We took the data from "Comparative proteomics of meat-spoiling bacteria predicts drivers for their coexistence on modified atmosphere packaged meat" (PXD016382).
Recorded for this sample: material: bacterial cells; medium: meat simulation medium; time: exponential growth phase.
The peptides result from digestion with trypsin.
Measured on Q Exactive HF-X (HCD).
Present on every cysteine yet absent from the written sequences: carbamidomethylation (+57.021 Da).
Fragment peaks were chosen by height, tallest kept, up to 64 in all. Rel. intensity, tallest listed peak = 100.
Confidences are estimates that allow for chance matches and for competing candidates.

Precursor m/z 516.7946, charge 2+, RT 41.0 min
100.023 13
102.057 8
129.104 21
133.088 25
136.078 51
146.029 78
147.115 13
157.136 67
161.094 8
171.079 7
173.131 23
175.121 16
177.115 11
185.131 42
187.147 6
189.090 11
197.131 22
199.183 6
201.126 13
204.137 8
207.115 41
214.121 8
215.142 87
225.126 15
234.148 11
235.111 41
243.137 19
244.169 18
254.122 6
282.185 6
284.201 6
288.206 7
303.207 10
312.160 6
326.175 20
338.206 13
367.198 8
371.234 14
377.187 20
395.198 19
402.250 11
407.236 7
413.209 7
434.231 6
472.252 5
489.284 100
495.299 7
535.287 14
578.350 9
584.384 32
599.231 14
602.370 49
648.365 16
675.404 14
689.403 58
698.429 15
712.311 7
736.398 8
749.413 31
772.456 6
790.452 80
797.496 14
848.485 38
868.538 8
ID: ELTSISNIR
Probability: 0.99
Elemental formula: C43H77N13O16
Monoisotopic mass: 1031.5611 Da
Precursor error: +13.1 ppm
Bonds covered: 7 of 8
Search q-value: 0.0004
Precursor neutral mass: 1031.575 Da
Peak labels:
489.284	y4
215.142	a2
790.452	y7
689.403	y6
602.370	y5
326.175	b3-H2O
243.137	b2
175.121	y1
225.126	b2-H2O
402.250	y3
102.057	a1
288.206	y2
413.209	b4-H2O
Apparently also in the isolation window: YAVNPAIVGK (2+, m/z 516.31): y1 147.115, y2 204.137, b2 235.111, y3 303.207, y6 584.384, y7 698.429, y8 797.496, y9 868.538